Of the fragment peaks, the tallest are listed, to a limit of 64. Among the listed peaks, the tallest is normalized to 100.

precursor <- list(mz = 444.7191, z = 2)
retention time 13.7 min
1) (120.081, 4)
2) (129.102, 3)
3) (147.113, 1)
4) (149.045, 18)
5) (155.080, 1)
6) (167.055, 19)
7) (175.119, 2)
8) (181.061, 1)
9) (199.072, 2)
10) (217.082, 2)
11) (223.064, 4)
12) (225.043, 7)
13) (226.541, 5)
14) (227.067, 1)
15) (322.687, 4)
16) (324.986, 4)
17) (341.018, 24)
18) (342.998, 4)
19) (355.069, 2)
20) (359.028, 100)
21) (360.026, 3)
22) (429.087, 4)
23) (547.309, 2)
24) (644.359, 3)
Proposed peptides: {"EDPGTIEK": "probable, 90%"}
Molecular formula: C37H61N9O16
Monoisotopic mass: 887.4236 Da
Precursor mass error: +0.0 ppm
Neutral mass: 887.424 Da
Assigned peaks: y1-H2O = 129.102 | y1 = 147.113 | a2 = 217.082 | b2-H2O = 227.067 | y6²⁺ = 322.687 | y5 = 547.309 | y6 = 644.359

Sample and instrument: The sample derives from Fomitopsis pinicola. Protease used: trypsin. MS instrument: Orbitrap Exploris 480.